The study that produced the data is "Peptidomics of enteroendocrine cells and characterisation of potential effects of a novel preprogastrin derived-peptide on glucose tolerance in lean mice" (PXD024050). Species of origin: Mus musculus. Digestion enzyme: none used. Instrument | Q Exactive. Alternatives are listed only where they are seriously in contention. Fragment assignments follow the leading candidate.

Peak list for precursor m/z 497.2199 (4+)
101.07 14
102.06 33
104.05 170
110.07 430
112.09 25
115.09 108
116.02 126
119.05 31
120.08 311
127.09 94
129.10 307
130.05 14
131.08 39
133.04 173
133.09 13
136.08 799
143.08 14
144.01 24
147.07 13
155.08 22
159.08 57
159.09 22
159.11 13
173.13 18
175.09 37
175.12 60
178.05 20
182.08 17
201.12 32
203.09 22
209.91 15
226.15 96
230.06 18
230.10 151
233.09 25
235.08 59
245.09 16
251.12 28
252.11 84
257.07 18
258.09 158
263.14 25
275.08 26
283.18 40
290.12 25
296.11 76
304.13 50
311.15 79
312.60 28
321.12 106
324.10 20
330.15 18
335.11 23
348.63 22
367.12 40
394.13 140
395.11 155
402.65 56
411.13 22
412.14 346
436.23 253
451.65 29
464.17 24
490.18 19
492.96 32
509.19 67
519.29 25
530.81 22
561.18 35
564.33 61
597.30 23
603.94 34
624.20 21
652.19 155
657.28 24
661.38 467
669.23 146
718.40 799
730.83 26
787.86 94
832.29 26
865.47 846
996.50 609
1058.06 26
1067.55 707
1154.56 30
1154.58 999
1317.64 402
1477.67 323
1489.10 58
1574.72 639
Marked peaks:
175.12  y1+ +R
436.23  y4+ +GFG
564.33  y5+ +K
661.38  y6+ +P
718.40  y7+ +G
865.47  y8+ +F
996.50  y9+ +M
1067.55  y10+ +A
1154.58  y11+ +S
1317.64  y12+ +Y
1477.67  y13+ +C[+57.0215]
1574.72  y14+ +P
787.86  y14++
275.08  b2+ +C[+57.0215]N
412.14  b3+ +H
509.19  b4+ +P
669.23  b5+ +C[+57.0215]
335.11  b5++
832.29  b6+ +Y
730.83  y13-NH3++
257.07  b2-H2O+
394.13  b3-H2O+
395.11  b3-NH3+
652.19  b5-NH3+
451.65  b7-NH3++
133.04  a1+
492.96  p-NH3++++
127.09  int(GP-CO)
131.08  int(SA-CO)
155.08  int(GP)
159.08  int(SA)
175.09  int(AM-CO)
203.09  int(AM)
226.15  int(PK)
230.10  int(PC[+57.0215]-CO)
252.11  int(NH)
258.09  int(PC[+57.0215])
283.18  int(GPK)
290.12  int(SAM)
296.11  int(C[+57.0215]Y-CO)
324.10  int(C[+57.0215]Y)
411.13  int(C[+57.0215]YS)
104.05  M immonium
110.07  H immonium
112.09  R-NH3 immonium
120.08  F immonium
136.08  Y immonium
Best candidate: C[+57.0215]NHPC[+57.0215]YSAMFGPKGFGR
Probability correct: 99%
Molecular formula: C86H124N26O23S3
Calculated monoisotopic mass: 1984.8495 Da
Matched intensity: 86%
Backbone bonds with an ion: 13 of 16
Precursor neutral mass: 1984.850 Da
Residues whose order the peaks leave open: C1-N2, G14-G16